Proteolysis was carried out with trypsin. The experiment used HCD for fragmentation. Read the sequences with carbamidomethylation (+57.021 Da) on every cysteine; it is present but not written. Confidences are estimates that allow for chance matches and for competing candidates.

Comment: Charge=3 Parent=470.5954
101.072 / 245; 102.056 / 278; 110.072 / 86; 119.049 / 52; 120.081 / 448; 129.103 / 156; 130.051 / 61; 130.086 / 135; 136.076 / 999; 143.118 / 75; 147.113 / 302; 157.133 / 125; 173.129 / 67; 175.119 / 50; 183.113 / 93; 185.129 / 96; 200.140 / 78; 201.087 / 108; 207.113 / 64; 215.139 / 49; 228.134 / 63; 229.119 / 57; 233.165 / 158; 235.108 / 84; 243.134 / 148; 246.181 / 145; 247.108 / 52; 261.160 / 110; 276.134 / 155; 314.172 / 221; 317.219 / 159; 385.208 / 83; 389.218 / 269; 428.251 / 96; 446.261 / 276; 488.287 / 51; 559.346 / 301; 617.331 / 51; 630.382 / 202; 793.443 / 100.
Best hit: LFQVEYAIEAVK [confident, 99%]
PTMs: none | Chemical formula: C67H104N14O19 | Calculated mass: 1408.7602 Da | Measured neutral mass: 1408.764 Da
Peak identities: [(147.113, "y1"), (246.181, "y2"), (317.219, "y3"), (446.261, "y4"), (559.346, "y5"), (630.382, "y6"), (793.443, "y7"), (261.160, "b2"), (389.218, "b3"), (488.287, "b4"), (617.331, "b5"), (129.103, "y1-H2O"), (130.086, "y1-NH3"), (428.251, "y4-H2O"), (233.165, "a2"), (157.133, "int AI-CO"), (185.129, "int AI"), (200.140, "int QV-CO"), (201.087, "int EA"), (207.113, "int YA-CO"), (215.139, "int IE-CO"), (228.134, "int QV"), (229.119, "int VE"), (235.108, "int YA"), (243.134, "int IE"), (276.134, "int FQ"), (314.172, "int AIE"), (385.208, "int AIEA"), (101.072, "imm. Q"), (102.056, "imm. E"), (120.081, "imm. F"), (136.076, "imm. Y")]